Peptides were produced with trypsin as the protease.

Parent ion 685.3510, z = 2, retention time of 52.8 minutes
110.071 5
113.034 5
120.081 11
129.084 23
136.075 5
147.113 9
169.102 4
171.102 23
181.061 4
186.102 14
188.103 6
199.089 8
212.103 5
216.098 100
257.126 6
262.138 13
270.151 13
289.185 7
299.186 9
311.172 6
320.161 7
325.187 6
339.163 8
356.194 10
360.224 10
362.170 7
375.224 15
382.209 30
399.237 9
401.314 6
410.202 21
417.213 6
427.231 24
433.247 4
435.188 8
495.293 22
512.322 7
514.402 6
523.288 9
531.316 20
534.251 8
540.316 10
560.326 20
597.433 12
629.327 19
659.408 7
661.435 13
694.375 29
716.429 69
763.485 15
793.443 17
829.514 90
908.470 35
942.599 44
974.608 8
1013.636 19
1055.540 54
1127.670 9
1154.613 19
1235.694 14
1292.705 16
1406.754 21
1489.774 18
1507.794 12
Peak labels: y1 +K 147.11; y2 +D 262.14; y3 +I 375.22; y5 +GV 531.32; y6 +Y 694.38; y7 +V 793.44; y8 +D 908.47; y9 +F 1055.54; y10 +V 1154.61; b2 +TN 216.10; a2 188.10; VYG internal 320.16; VFD internal 362.17; YGVI internal 433.25; DVYG internal 435.19; immonium F 120.08; immonium Y 136.08
Ranking:
1) TNVFDVYGVIDK, firm
Molecular formula: C63H96N14O20
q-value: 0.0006
Precursor neutral mass: 1368.687 Da
Specificity: one end was not made by the enzyme
Stretches of unproven order: T1-N2, G8-V9